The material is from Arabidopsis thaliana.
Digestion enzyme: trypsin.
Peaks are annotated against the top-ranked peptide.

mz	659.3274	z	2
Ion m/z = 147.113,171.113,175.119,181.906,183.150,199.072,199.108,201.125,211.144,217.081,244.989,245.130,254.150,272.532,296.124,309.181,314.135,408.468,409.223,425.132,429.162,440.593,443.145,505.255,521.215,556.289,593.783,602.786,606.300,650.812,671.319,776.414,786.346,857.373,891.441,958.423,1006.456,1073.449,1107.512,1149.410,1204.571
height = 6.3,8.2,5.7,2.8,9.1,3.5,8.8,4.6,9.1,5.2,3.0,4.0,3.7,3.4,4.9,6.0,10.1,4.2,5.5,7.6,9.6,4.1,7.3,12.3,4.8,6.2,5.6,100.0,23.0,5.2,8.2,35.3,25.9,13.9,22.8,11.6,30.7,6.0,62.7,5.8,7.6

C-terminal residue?
Residue: arginine (R).

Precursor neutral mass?
By the relation M = (m/z − 1.00728) × 2, M is 1316.640 Da.

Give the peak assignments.
171.11,int GL
175.12,y1+
183.15,a2+
199.07,int TD-H2O
199.11,int PT
211.14,b2+
217.08,int TD
296.12,int PTD-H2O
314.14,int PTD
429.16,int PTDD
505.26,y4+
593.78,y11-H2O++
602.79,y11++
606.30,y5+
650.81,precursor-NH3++
776.41,y7+
891.44,y8+
1006.46,y9+
1107.51,y10+
1204.57,y11+

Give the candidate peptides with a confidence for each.
LPTDDGLTAQMR (99%)

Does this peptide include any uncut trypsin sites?
Missed sites: 0.

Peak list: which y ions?
y1, y4, y5, y7, y8, y9, y10 and y11.

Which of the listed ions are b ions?
b2.